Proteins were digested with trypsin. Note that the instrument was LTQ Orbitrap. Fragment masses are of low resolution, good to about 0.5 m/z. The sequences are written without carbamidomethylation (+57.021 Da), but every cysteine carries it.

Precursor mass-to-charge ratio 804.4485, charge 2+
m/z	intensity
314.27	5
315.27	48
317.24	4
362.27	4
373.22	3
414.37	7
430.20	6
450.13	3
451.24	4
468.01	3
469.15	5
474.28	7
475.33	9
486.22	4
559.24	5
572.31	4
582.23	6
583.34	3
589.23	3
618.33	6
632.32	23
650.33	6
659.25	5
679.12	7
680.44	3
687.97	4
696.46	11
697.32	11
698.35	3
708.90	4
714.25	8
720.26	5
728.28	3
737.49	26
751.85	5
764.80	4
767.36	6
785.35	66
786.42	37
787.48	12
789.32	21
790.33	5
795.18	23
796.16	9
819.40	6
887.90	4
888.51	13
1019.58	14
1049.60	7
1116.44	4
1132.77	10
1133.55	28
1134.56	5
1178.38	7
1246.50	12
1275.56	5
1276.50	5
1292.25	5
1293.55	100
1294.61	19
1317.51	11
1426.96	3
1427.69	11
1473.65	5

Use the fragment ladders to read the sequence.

Precursor neutral mass is 1606.882 Da (m/z 804.4485, charge state 2+).

y series, C-terminal end first, starting from the mass of water plus a proton (19.018):
y 315.27: +296.25 = unidentified residues
y 430.20: +114.93 = D
y 559.24: +129.04 = E
y 789.32: +230.08 = maybe D + D, or E + T, or M + V; order not shown
y 888.51: +99.19 = V
y 1019.58: +131.07 = M
y 1133.55: +113.97 = N
y 1246.50: +112.95 = L/I
y 1317.51: +71.01 = A
y 1473.65: +156.14 = maybe R, or G + V; order not shown
MH+ minus the last y ion: 134.24 = unidentified residues

Series: b; read from: N-terminus; start: a proton (1.007):
b 362.27: +361.26 = unidentified residues
b 475.33: +113.06 = L/I
b 589.23: +113.90 = N
b 720.26: +131.03 = M
b 819.40: +99.14 = V
b 1049.60: +230.20 = maybe D + D, or E + T, or M + V; order not shown
b 1178.38: +128.78 = E
b 1293.55: +115.17 = D
b 1427.69: +134.14 = unidentified residues
Last b -> MH+ - H2O (whole peptide): 162.19 = unidentified residues

So far the sequence reads (134.24 Da)(156.14 Da)ALNMV(230.20 Da)ED(134.14 Da)(162.19 Da), with masses in place of the unread parts. L = Leu or Ile.

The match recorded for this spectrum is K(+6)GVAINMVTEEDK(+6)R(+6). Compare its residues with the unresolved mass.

The gap of 134.24 is K(+6), calculated 134.115.
The gap of 156.14 is GV, calculated 156.090.
The gap of 230.20 is TE, calculated 230.090.
The gap of 134.14 is K(+6), calculated 134.115.
The gap of 162.19 is R(+6), calculated 162.121.
Whole peptide: calculated 1606.885 Da, measured 1606.882.

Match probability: 99%
Annotation: y2 315.27, b4 362.27, y3 430.20, b5 475.33, y4 559.24, b6-NH3 572.31, b6 589.23, y11²⁺ 659.25, y12²⁺ 708.90, b13²⁺ 714.25, b7 720.26, y13²⁺ 737.49, y6 789.32, y6 13C 790.33, precursor-H2O²⁺ 795.18, b8 819.40, y7 888.51, y8 1019.58, b10 1049.60, y9-NH3 1116.44, y9 1133.55, y9 13C 1134.56, b11 1178.38, y10 1246.50, b12-H2O 1275.56, b12-NH3 1276.50, b12 1293.55, b12 13C 1294.61, y11 1317.51, b13 1427.69, y13 1473.65